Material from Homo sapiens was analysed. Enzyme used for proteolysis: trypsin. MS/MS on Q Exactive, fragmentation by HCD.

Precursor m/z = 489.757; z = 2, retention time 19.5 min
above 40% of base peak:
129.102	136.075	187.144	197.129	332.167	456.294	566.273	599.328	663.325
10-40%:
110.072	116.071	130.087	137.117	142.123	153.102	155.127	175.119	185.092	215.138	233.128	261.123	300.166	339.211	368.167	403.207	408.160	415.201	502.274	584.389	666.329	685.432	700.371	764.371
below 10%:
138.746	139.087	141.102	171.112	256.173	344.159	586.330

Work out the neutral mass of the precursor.
977.499 Da, from (m/z − 1.00728) × 2.

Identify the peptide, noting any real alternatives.
* ITTPYM(+15.99)TK(+8.01), 99%

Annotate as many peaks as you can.
155.127 y1 | 256.173 y2 | 403.207 y3 | 566.273 y4 | 663.325 y5 | 332.167 y5++ | 764.371 y6 | 215.138 b2 | 137.117 y1-H2O | 339.211 y3-CH4SO | 502.274 y4-CH4SO | 599.328 y5-CH4SO | 300.166 y5-CH4SO++ | 700.371 y6-CH4SO | 197.129 b2-H2O | 187.144 a2 | 233.128 internal PY-CO | 261.123 internal PY | 408.160 internal PYM(+15.99) | 136.075 imm(Y)

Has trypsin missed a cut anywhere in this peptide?
Zero.

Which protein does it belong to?
DNA-directed RNA polymerases I, II, and III subunit RPABC2 (POLR2F, P61218), residues 52 to 59.

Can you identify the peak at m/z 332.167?
The annotation at m/z 332.167 is y5++, which stands for the last 5 residues (PYMTK), charge 2+.